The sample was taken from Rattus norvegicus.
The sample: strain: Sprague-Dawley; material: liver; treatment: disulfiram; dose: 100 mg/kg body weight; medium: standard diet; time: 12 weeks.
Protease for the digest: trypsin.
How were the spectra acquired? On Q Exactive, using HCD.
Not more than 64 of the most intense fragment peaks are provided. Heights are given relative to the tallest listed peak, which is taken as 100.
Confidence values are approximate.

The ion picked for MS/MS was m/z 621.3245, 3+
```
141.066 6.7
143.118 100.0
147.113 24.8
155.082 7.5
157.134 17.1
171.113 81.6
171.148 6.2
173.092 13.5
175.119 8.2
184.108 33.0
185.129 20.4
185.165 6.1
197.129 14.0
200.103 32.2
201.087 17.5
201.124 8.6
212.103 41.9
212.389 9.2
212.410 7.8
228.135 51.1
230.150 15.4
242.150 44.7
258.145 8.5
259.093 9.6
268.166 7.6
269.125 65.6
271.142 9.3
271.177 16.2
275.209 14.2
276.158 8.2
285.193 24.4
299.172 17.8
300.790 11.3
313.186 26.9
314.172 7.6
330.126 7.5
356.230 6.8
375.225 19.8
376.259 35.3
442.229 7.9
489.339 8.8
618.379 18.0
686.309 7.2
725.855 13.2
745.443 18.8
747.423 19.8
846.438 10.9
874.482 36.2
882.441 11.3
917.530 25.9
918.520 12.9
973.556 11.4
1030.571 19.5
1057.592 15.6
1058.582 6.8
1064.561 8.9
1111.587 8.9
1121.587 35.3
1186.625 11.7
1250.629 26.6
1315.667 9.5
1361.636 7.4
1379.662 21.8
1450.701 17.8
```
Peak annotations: 147.11 y1+ +K; 275.21 y2+ +K; 376.26 y3+ +T; 489.34 y4+ +I; 618.38 y5+ +E; 747.42 y6+ +E; 917.53 y8+ +GL; 1064.56 y9+ +M(+15.99); 1121.59 y10+ +G; 1250.63 y11+ +E; 1379.66 y12+ +E; 1450.70 y13+ +A; 725.86 y13++; 846.44 y16++ +GAL; 171.11 b2+ +VA; 228.14 b3+ +G; 299.17 b4+ +A; 1057.59 y10-CH4SO+; 1186.63 y11-CH4SO+; 1315.67 y12-CH4SO+; 143.12 a2+; 271.18 a4+; 157.13 internal AL-CO; 173.09 internal AE-CO; 185.13 internal AL; 200.10 internal AGA; 201.09 internal AE; 230.15 internal TK; 242.15 internal GAL; 259.09 internal EE; 313.19 internal AGAL; 314.17 internal LAE
Assignment: VAGALAEEGM(+15.99)GLEEITKK
Estimated confidence: 99%
PTMs: oxidation on M10
Formula: C79H136N20O29S
Calculated mass: 1860.9503 Da
Matched intensity: 63%
Backbone bonds with an ion: 15 of 17
From protein: Triokinase/FMN cyclase (Tkfc, Q4KLZ6)
Residues: 163-180
Precursor neutral mass: 1860.952 Da
Order not shown by the fragments: V1-A2, G11-L12